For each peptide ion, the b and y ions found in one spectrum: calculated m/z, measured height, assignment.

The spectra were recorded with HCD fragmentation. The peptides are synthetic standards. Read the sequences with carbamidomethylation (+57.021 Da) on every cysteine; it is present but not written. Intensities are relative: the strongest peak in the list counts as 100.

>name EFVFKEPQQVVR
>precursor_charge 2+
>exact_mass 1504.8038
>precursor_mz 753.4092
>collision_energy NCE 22
ProductMz	RelativeIntensity	ion
565.819	33	y9++
726.426	100	y6
780.393	33	b6
855.468	67	y7
END

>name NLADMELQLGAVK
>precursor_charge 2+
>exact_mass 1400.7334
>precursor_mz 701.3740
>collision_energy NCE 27
ProductMz	RelativeIntensity	ion
147.113	7	y1
228.134	60	b2
246.181	6	y2
299.171	25	b3
317.218	4	y3
374.240	13	y4
414.198	12	b4
487.324	10	y5
494.778	1	y9++
545.239	3	b5
587.810	1	y11++
615.382	14	y6
674.281	4	b6
728.466	20	y7
787.365	2	b7
857.509	24	y8
915.424	1	b8
988.550	25	y9
1028.508	4	b9
1085.530	2	b10
1103.577	64	y10
1174.614	100	y11
END

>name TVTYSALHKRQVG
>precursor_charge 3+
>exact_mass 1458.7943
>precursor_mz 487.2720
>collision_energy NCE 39
ProductMz	RelativeIntensity	ion
175.108	3	y2
201.123	55	b2
362.714	44	y6++
419.256	21	y7++
454.775	18	y8++
459.267	44	y4
498.291	55	y9++
579.325	6	b10++
579.823	30	y10++
587.362	76	y5
630.346	41	y11++
724.421	100	y6
837.505	40	y7
908.542	30	y8
995.574	81	y9
1158.638	4	y10
END

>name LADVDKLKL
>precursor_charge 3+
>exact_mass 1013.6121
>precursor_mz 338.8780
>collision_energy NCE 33
ProductMz	RelativeIntensity	ion
132.102	38	y1
185.128	13	b2
260.197	100	y2
300.155	9	b3
308.705	5	y5++
358.239	16	y6++
373.281	30	y3
415.753	14	y7++
451.271	5	y8++
501.376	41	y4
616.403	78	y5
642.346	20	b6
715.471	24	y6
830.498	16	y7
END

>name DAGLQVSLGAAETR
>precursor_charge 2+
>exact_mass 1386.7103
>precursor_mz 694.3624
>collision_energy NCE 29
ProductMz	RelativeIntensity	ion
175.119	7	y1
187.071	10	b2
244.093	58	b3
276.167	13	y2
357.177	28	b4
359.198	3	y7++
405.209	6	y3
476.246	10	y4
485.235	14	b5
516.278	2	y10++
547.283	9	y5
584.304	11	b6
604.305	54	y6
671.336	4	b7
717.389	24	y7
804.421	100	y8
903.489	69	y9
1031.548	53	y10
END

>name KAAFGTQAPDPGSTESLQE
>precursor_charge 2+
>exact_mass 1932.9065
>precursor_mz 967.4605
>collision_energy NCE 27
ProductMz	RelativeIntensity	ion
148.060	2	y1
200.139	2	b2
271.176	7	b3
276.119	56	y2
389.203	11	y3
418.245	12	b4
475.266	5	b5
476.235	8	y4
571.285	3	b12++
576.314	11	b6
605.278	3	y5
614.801	3	b13++
665.325	4	b14++
704.373	34	b7
706.325	5	y6
729.847	11	b15++
773.363	18	b16++
775.410	100	b8
829.905	9	b17++
872.462	4	b9
893.934	8	b18++
947.432	57	y9
987.489	100	b10
1084.542	3	b11
1141.564	11	b12
1159.511	30	y11
1228.596	12	b13
1230.548	7	y12
1329.643	5	b14
1458.686	6	b15
1658.802	4	b17
END